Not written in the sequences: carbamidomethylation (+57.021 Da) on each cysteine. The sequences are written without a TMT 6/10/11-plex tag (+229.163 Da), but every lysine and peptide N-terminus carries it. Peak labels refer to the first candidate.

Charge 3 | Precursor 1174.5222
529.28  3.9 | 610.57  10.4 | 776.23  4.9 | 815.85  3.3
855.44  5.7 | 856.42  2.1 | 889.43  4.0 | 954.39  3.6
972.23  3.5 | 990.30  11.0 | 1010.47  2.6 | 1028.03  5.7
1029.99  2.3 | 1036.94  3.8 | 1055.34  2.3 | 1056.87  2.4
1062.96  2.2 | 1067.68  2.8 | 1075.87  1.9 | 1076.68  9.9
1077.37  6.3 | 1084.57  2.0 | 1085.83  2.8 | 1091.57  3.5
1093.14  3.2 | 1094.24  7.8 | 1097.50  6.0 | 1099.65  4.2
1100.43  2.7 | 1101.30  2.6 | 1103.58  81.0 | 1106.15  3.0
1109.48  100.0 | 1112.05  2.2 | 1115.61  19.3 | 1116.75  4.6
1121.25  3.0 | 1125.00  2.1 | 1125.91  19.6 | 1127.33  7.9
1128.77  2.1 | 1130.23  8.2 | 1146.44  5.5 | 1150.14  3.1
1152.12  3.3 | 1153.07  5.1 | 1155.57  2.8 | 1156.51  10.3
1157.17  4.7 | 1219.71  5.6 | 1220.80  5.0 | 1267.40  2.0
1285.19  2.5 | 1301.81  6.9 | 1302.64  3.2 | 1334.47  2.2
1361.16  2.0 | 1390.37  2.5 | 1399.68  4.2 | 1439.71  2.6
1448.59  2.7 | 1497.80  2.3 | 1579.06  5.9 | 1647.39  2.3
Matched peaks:
b_3: 529.28
y_9++: 610.57
y_5: 855.44
y_5 13C: 856.42
y_16++: 1028.03
y_9: 1219.71
y_9 13C: 1220.80
Best hit: VAEPGAEATS(+79.97)STGEES(+79.97)GSEHPPAVPMHNK
Reliability: long shot
Competing matches: VAEPGAEATS(+79.97)STGEESGS(+79.97)EHPPAVPMHNK, long shot; VAEPGAEATS(+79.97)S(+79.97)TGEESGSEHPPAVPMHNK, long shot; VAEPGAEATSS(+79.97)TGEES(+79.97)GSEHPPAVPMHNK, long shot
The doubt is over which residue is modified.
Neutral mass: 3520.545 Da

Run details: Sample source (organism): Homo sapiens. Sample conditions: strain: HEK293T; material: cells; extract: phosphopeptide enrichment (Fe-NTA); fraction: 4. The proteins had been digested by trypsin. Fragmentation was carried out by CID, with Orbitrap Fusion Lumos as the instrument. Fragment tolerance: 0.5 m/z.